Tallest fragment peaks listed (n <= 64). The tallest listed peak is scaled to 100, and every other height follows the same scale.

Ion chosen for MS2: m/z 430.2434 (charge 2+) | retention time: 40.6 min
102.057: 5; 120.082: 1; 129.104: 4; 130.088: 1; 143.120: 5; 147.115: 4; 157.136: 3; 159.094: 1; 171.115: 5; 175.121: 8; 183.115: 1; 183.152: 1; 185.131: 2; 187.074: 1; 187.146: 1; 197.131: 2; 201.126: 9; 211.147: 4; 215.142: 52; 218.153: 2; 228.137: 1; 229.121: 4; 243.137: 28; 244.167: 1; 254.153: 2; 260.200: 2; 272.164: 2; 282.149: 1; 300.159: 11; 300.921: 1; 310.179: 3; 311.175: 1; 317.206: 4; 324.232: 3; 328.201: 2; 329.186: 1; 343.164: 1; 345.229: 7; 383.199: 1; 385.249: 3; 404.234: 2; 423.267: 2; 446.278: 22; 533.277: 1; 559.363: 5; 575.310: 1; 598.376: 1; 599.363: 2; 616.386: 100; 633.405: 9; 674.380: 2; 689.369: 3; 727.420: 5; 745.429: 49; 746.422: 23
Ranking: {"LGGVEWAK": 0.90}
PTMs: none; Molecular formula: C40H62N10O11; Mass error: +14.3 ppm; Matched intensity: 11%; Residues whose order the peaks leave open: L1-G2
Annotated peaks: [(147.115, "y1"), (218.153, "y2"), (404.234, "y3"), (533.277, "y4"), (689.369, "y6"), (171.115, "b2"), (228.137, "b3"), (129.104, "y1-H2O"), (130.088, "y1-NH3"), (201.126, "y2-NH3"), (143.120, "a2"), (102.057, "imm E"), (159.094, "imm W")]

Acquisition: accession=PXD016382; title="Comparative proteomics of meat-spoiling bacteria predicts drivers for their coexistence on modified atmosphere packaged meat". Conditions of this sample: material: bacterial cells; medium: meat simulation medium; time: exponential growth phase. Protein cleavage by trypsin. Setup: Q Exactive HF-X, HCD.